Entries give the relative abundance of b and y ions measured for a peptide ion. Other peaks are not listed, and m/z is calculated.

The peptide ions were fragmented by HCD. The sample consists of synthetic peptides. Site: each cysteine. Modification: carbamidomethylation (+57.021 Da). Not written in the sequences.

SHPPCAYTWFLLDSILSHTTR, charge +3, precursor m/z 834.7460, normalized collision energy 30
175.119 = 135 <y1>
225.098 = 999 <b2>
357.698 = 115 <y6++>
457.756 = 106 <y8++>
514.273 = 141 <y4>
550.735 = 117 <b9++>
601.305 = 783 <y5>
680.811 = 106 <b11++>
714.389 = 779 <y6>
827.473 = 180 <y7>
914.505 = 504 <y8>
1029.532 = 947 <y9>
1100.462 = 420 <b9>
1139.570 = 997 <y19++>
1142.616 = 637 <y10>
1247.530 = 326 <b10>
1255.700 = 126 <y11>

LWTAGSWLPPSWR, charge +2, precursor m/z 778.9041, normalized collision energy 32
175.119 = 170 <y1>
300.171 = 177 <b2>
361.198 = 18 <y2>
401.218 = 145 <b3>
545.283 = 75 <y4>
616.309 = 29 <b6>
642.336 = 999 <y5>
722.362 = 92 <y12++>
755.420 = 193 <y6>
941.499 = 167 <y7>
1028.531 = 111 <y8>
1085.553 = 260 <y9>
1156.590 = 194 <y10>
1257.637 = 397 <y11>

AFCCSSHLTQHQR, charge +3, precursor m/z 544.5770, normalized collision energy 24
175.119 = 9 <y1>
219.113 = 115 <b2>
303.178 = 8 <y2>
335.175 = 5 <y5++>
379.143 = 41 <b3>
391.717 = 8 <y6++>
425.652 = 6 <b7++>
440.236 = 12 <y3>
460.246 = 8 <y7++>
503.762 = 17 <y8++>
532.718 = 7 <b9++>
539.174 = 6 <b4>
547.279 = 76 <y9++>
568.295 = 19 <y4>
627.294 = 306 <y10++>
669.343 = 24 <y5>
707.309 = 999 <y11++>
729.306 = 5 <b12++>
780.843 = 61 <y12++>
782.427 = 17 <y6>
919.486 = 7 <y7>

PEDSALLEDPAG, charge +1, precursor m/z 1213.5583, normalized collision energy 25
227.103 = 18 <b2>
244.129 = 51 <y3>
342.130 = 106 <b3>
359.156 = 31 <y4>
429.162 = 49 <b4>
488.199 = 9 <y5>
500.199 = 135 <b5>
601.283 = 44 <y6>
613.283 = 359 <b6>
714.367 = 64 <y7>
726.367 = 275 <b7>
785.404 = 14 <y8>
855.409 = 318 <b8>
872.436 = 8 <y9>
970.436 = 999 <b9>
987.463 = 6 <y10>
1067.489 = 15 <b10>
1116.505 = 2 <y11>
1138.526 = 73 <b11>

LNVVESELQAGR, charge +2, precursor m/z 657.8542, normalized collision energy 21
175.119 = 248 <y1>
228.134 = 880 <b2>
232.140 = 183 <y2>
303.178 = 153 <y3>
327.203 = 719 <b3>
426.271 = 260 <b4>
431.236 = 223 <y4>
544.320 = 163 <y5>
555.314 = 193 <b5>
601.312 = 250 <y11++>
760.395 = 324 <y7>
771.388 = 232 <b7>
889.437 = 999 <y8>
988.506 = 552 <y9>

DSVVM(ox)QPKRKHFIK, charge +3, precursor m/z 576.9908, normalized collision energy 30
147.113 = 134 <y1>
203.066 = 173 <b2>
260.197 = 18 <y2>
302.135 = 87 <b3>
401.203 = 22 <b4>
407.265 = 20 <y3>
527.338 = 84 <y8++>
544.324 = 27 <y4>
591.367 = 48 <y9++>
664.885 = 446 <y10++>
714.419 = 999 <y11++>
763.953 = 409 <y12++>
791.930 = 53 <b13++>
807.469 = 34 <y13++>

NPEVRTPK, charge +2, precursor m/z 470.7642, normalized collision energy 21
147.113 = 25 <y1>
212.103 = 170 <b2>
244.166 = 51 <y2>
341.146 = 60 <b3>
365.216 = 144 <y6++>
413.743 = 999 <y7++>
501.314 = 103 <y4>
600.383 = 204 <y5>
697.363 = 53 <b6>
729.425 = 161 <y6>
826.478 = 37 <y7>

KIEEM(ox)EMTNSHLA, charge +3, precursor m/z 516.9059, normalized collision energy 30
203.139 = 144 <y2>
242.186 = 142 <b2>
321.664 = 65 <y6++>
324.157 = 153 <b5++>
340.198 = 202 <y3>
371.229 = 122 <b3>
388.678 = 145 <b6++>
427.230 = 214 <y4>
500.271 = 321 <b4>
504.722 = 66 <b8++>
541.273 = 432 <y5>
642.321 = 999 <y6>
647.307 = 264 <b5>
773.361 = 176 <y7>
776.349 = 896 <b6>
902.404 = 59 <y8>
907.390 = 82 <b7>

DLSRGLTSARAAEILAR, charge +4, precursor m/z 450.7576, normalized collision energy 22
175.119 = 12 <y1>
180.124 = 16 <y3++>
229.118 = 71 <b2>
236.666 = 11 <y4++>
246.156 = 47 <y2>
265.140 = 5 <b5++>
321.682 = 12 <b6++>
353.209 = 7 <y10+++>
359.240 = 89 <y3>
372.206 = 18 <b7++>
386.891 = 36 <y11+++>
424.586 = 13 <y12+++>
443.569 = 7 <b13+++>
472.324 = 23 <y4>
485.793 = 34 <y9++>
495.627 = 22 <y14+++>
518.958 = 60 <b15+++>
524.637 = 999 <y15+++>
529.309 = 164 <y10++>
579.833 = 172 <y11++>
600.328 = 15 <b12++>
642.357 = 38 <b6>
664.849 = 118 <b13++>
721.392 = 46 <b14++>

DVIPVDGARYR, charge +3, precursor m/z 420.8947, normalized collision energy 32
175.119 = 92 <y1>
215.103 = 199 <b2>
283.164 = 5 <y4++>
311.675 = 409 <y5++>
328.187 = 11 <b3>
338.182 = 33 <y2>
369.188 = 203 <y6++>
418.722 = 105 <y7++>
425.239 = 11 <b4>
467.249 = 999 <y8++>
523.791 = 216 <y9++>
622.342 = 47 <y5>
696.356 = 6 <b7>
737.369 = 66 <y6>
836.437 = 30 <y7>
933.490 = 10 <y8>

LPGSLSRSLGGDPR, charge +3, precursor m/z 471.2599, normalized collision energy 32
175.119 = 103 <y1>
211.144 = 53 <b2>
268.166 = 12 <b3>
272.172 = 999 <y2>
355.198 = 25 <b4>
399.727 = 18 <b8++>
444.220 = 20 <y4>
456.269 = 4 <b9++>
555.314 = 7 <b6>
570.804 = 45 <b12++>
601.318 = 53 <y12++>
649.844 = 47 <y13++>

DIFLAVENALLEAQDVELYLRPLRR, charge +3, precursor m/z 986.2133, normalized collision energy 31
175.119 = 492 <y1>
229.118 = 638 <b2>
376.187 = 999 <b3>
489.271 = 371 <b4>
560.308 = 370 <b5>
657.904 = 285 <y10++>
788.419 = 58 <b7>
814.965 = 209 <y13++>
879.487 = 240 <y14++>
936.029 = 327 <y15++>
973.499 = 100 <b9>
992.571 = 299 <y16++>
1028.089 = 221 <y17++>
1085.111 = 445 <y18++>
1149.632 = 596 <y19++>
1199.166 = 579 <y20++>
1199.667 = 789 <b11>
1234.685 = 610 <y21++>
1291.227 = 248 <y22++>
1364.761 = 114 <y23++>

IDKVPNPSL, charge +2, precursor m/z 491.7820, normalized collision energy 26
132.102 = 145 <y1>
219.134 = 105 <y2>
229.118 = 346 <b2>
316.187 = 999 <y3>
334.192 = 107 <b6++>
357.213 = 220 <b3>
382.719 = 429 <b7++>
426.235 = 378 <b8++>
430.230 = 91 <y4>
456.282 = 750 <b4>
527.282 = 599 <y5>
553.334 = 102 <b5>
626.351 = 109 <y6>
667.377 = 848 <b6>
754.446 = 453 <y7>
764.430 = 24 <b7>
851.462 = 180 <b8>
869.473 = 824 <y8>